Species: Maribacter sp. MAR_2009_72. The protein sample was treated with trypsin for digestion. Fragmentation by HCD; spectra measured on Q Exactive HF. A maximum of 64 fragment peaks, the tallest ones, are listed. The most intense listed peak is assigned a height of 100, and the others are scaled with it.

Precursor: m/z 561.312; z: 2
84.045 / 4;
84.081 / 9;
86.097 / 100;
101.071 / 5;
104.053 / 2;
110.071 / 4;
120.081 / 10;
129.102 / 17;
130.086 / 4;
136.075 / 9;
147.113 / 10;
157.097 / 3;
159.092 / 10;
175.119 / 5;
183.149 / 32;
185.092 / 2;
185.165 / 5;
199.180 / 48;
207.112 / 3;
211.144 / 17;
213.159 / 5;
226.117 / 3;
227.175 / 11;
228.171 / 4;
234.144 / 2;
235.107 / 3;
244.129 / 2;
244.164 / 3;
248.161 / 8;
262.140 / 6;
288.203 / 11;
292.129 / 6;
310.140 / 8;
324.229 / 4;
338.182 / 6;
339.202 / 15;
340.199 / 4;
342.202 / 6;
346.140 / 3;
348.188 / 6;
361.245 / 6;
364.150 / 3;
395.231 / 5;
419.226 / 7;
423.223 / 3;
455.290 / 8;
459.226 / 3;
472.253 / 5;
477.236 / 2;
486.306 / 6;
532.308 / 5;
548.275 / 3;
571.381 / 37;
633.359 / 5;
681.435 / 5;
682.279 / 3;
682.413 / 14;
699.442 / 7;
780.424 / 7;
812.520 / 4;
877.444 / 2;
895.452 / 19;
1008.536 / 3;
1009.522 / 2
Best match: IIDFTLANSK
Assignment confidence: confident
Explained intensity: 48%
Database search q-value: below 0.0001
Observed mass: 1120.609 Da
Order taken from the database: none
Peak annotations: 84.081 immonium K-NH3, 86.097 immonium L/I, 120.081 immonium F, 129.102 y1-H2O, 130.086 y1-NH3, 147.113 y1, 199.180 a2, 227.175 b2, 234.144 y2, 342.202 b3, 346.140 int(DFT-H2O), 348.188 y3, 364.150 int(DFT), 419.226 y4, 477.236 int(IDFT), 532.308 y5, 633.359 y6, 780.424 y7, 877.444 y8-H2O, 895.452 y8, 1008.536 y9